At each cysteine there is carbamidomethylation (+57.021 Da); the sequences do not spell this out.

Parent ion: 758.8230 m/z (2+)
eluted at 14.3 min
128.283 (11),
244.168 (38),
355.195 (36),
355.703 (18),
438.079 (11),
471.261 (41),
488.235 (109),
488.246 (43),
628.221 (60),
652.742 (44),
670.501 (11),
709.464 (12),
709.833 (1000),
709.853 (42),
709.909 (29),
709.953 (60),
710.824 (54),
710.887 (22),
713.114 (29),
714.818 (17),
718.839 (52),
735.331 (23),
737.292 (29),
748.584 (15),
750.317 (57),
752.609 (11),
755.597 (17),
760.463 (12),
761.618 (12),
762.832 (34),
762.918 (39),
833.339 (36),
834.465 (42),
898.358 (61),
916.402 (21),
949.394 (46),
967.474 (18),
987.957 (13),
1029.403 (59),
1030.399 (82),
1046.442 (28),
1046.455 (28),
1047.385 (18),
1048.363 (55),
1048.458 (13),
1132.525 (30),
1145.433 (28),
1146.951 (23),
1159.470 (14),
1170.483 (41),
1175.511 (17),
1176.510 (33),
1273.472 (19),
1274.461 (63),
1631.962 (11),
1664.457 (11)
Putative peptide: GRKES[Phospho]EFDDEPK
Reliability: fairly high
Calculated monoisotopic mass: 1515.6243 Da
Precursor mass error: +4.7 ppm
Bonds covered: 4 of 11
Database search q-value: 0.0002
Organism: Homo sapiens
Order not fixed by the main ion series: G1-E4, S5-E6, F7-D8, D9-E10, P11-K12
Identified fragments: 244.17 [y2], 488.24 [y4], 750.32 [y6], 471.26 [b4], 1029.40 [b8], 1273.47 [b10], 355.20 [y3-H2O], 1046.46 [b9-H3PO4], 1175.51 [b10-H3PO4], 709.83 [p-H3PO4++]

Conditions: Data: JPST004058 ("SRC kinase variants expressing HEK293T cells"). Species sampled: Homo sapiens. Experimental condition: strain: HEK293T; material: cell lysate; extract: TiO2 phosphopeptide enrichment. Enzyme: trypsin.